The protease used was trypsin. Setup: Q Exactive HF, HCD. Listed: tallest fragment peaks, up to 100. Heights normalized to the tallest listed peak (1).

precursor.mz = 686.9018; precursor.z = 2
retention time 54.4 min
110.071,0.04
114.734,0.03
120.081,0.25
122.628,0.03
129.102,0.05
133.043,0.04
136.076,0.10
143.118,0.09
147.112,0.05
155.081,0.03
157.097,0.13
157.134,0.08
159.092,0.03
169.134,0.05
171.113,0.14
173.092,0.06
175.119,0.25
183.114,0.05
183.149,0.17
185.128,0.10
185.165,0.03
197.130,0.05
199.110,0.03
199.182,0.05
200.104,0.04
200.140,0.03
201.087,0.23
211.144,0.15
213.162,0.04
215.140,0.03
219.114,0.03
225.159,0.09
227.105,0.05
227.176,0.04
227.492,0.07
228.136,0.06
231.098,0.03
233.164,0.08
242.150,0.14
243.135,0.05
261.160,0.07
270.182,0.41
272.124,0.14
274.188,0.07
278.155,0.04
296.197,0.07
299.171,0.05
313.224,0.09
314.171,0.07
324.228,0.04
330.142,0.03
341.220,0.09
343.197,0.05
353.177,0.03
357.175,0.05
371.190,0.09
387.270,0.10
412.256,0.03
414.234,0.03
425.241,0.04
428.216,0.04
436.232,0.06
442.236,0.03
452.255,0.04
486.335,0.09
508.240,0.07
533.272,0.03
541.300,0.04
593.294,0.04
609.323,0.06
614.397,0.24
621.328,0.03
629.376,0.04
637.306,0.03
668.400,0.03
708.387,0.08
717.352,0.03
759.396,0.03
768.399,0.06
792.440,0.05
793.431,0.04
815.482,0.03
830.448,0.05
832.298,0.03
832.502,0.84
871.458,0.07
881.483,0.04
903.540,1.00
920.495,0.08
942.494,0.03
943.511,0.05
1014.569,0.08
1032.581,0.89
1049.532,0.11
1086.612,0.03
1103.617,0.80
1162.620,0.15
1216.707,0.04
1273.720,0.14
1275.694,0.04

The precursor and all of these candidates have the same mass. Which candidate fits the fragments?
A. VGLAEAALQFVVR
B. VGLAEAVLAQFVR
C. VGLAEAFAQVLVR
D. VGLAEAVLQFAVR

Result: C, VGLAEAFAQVLVR. b and y ions with a match: 12 for A, 12 for B, 16 for C and 12 for D.

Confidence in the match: 99%
Peak annotations: 120.08 is imm(F), 129.10 is a2+, 143.12 is internal-GL-CO, 157.10 is b2+, 157.13 is internal-LA-CO, 171.11 is internal-GL, 173.09 is internal-AE-CO, 175.12 is y1+, 185.13 is internal-LA, 185.17 is internal-VL-CO, 200.10 is internal-AQ, 200.14 is internal-QV-CO, 201.09 is internal-AE, 213.16 is internal-VL, 219.11 is internal-AF, 228.14 is internal-QV, 242.15 is internal-GLA, 270.18 is b3+, 272.12 is internal-AEA, 274.19 is y2+, 299.17 is internal-AQV, 313.22 is a4+, 314.17 is internal-LAE, 341.22 is b4+, 371.19 is internal-GLAE, 387.27 is y3+, 412.26 is internal-AQVL, 452.26 is b5-H2O+, 486.34 is y4+, 541.30 is b6+, 614.40 is y5+, 668.40 is y6-NH3+, 759.40 is b8+, 815.48 is y7-NH3+, 832.50 is y7+, 903.54 is y8+, 1014.57 is y9-H2O+, 1032.58 is y9+, 1103.62 is y10+, 1216.71 is y11+, 1273.72 is y12+